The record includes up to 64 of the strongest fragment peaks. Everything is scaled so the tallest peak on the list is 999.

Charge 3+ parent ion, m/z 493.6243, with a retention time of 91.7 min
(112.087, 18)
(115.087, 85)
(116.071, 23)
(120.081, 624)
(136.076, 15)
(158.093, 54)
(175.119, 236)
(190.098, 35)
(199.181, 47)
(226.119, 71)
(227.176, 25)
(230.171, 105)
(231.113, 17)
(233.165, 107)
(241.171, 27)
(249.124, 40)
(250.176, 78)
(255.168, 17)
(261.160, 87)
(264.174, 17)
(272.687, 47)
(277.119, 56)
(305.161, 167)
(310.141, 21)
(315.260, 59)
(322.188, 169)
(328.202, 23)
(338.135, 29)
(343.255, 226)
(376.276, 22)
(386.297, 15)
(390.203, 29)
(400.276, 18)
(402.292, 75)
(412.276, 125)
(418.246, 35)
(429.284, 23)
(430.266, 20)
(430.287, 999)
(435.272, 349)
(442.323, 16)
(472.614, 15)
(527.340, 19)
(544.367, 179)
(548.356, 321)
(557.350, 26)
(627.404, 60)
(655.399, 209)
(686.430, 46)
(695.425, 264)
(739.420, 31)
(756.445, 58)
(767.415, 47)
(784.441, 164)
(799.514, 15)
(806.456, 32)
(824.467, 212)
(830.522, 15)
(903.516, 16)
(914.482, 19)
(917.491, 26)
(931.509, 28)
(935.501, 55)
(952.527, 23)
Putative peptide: [TMT6plex]-LSPQEFLIFR, firm
Elemental formula: C68[13C]4H112N15[15N]O17 | Monoisotopic mass: 1477.8496 Da | Error: +1.0 ppm | Bonds covered: 9 of 9 | From protein: Deoxycytidine triphosphate deaminase (Synpcc7942_1900, Q31LY9) | Protein's organism: Synechococcus elongatus
Ions assigned:
| m/z | ion |
|---|---|
| 112.087 | imm. R-NH3 |
| 120.081 | imm. F |
| 158.093 | y1-NH3 |
| 175.119 | y1 |
| 199.181 | int(LI-CO) |
| 226.119 | int(PQ) |
| 227.176 | int(LI) |
| 230.171 | intact tag |
| 233.165 | int(FL-CO) |
| 249.124 | int(EF-CO) |
| 261.160 | int(FL) |
| 277.119 | int(EF) |
| 305.161 | y2-NH3 |
| 315.260 | a1 |
| 322.188 | y2 |
| 343.255 | b1 |
| 390.203 | int(EFL) |
| 402.292 | a2 |
| 412.276 | b2-H2O |
| 418.246 | y3-NH3 |
| 430.287 | b2 |
| 435.272 | y3 |
| 527.340 | b3 |
| 548.356 | y4 |
| 627.404 | a4 |
| 655.399 | b4 |
| 695.425 | y5 |
| 756.445 | a5 |
| 767.415 | b5-NH3 |
| 784.441 | b5 |
| 806.456 | y6-H2O |
| 824.467 | y6 |
| 903.516 | a6 |
| 914.482 | b6-NH3 |
| 931.509 | b6 |
| 935.501 | y7-NH3 |
| 952.527 | y7 |

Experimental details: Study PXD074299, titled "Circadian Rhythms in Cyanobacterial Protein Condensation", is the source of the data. Sample from Synechococcus elongatus PCC 7942 = FACHB-805. Sample conditions: strain: PCC 7942; time: dusk; extract: insoluble pellet fraction. Peptides were produced with trypsin as the protease. The measurements used Orbitrap Fusion Lumos as the mass spectrometer and HCD for fragmentation.